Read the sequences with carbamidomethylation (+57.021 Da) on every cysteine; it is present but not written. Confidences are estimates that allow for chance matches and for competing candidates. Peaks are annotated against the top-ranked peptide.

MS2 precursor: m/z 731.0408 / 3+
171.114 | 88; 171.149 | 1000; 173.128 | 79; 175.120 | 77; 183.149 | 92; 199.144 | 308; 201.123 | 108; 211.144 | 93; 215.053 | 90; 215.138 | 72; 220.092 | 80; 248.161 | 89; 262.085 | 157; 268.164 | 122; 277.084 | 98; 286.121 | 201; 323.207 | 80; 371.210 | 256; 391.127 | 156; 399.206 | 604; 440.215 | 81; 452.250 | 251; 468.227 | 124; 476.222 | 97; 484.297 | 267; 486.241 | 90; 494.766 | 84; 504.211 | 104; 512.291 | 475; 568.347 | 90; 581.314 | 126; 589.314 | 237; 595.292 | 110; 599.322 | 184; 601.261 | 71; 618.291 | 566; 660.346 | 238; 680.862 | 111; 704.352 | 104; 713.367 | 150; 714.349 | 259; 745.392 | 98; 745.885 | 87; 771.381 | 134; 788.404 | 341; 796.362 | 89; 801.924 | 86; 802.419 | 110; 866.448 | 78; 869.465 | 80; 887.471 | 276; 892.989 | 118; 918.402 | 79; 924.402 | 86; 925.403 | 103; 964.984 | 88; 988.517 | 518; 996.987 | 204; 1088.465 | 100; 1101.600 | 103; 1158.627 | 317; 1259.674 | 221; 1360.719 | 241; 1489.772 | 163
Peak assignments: y2 at 248.161; y4 at 452.250; y5 at 589.314; y6 at 660.346; y7 at 788.404; y8 at 887.471; y9 at 988.517; y9 2+ at 494.766; y10 at 1101.600; y11 at 1158.627; y12 at 1259.674; y13 at 1360.719; y13 2+ at 680.862; y14 at 1489.772; y14 2+ at 745.392; y15 2+ at 801.924; y16 2+ at 866.448; y19 2+ at 996.987; b2 at 199.144; y7-NH3 at 771.381; y8-H2O at 869.465; y19-CH4SO 2+ at 964.984; a2 at 171.149; internal GL at 171.114; internal TV-CO at 173.128; internal TV at 201.123; internal LT at 215.138; internal GGM(+15.99) at 262.085; internal M(+15.99)E at 277.084; internal GGM(+15.99)E at 391.127; y15 2+ isotope at 802.419
Match: VVGGM(+15.99)ELETTGLTVQAHGFTK (prob. 0.99)
PTMs: oxidation on M5 | Calculated monoisotopic mass: 2190.0991 Da | Precursor error: +0.7 ppm | Matched intensity: 54% | Backbone bonds with an ion: 15 of 20 | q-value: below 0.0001 | From protein: Chloroplast 50S ribosomal protein L15 (PRP, D7FKW4) | Order not fixed by the main ion series: G3-M5, G18-F19, T20-K21

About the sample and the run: The sample derives from Ectocarpus siliculosus. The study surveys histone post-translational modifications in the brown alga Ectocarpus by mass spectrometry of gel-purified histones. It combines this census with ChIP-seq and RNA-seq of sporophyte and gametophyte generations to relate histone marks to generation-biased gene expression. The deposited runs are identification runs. Experimental condition: strain: Ec32; material: histones from isolated nuclei; extract: acid-extracted histones, SDS-PAGE gel band, protease digest. Cleaved with trypsin. Tandem mass spectra were obtained on Q Exactive HF-X by means of HCD fragmentation.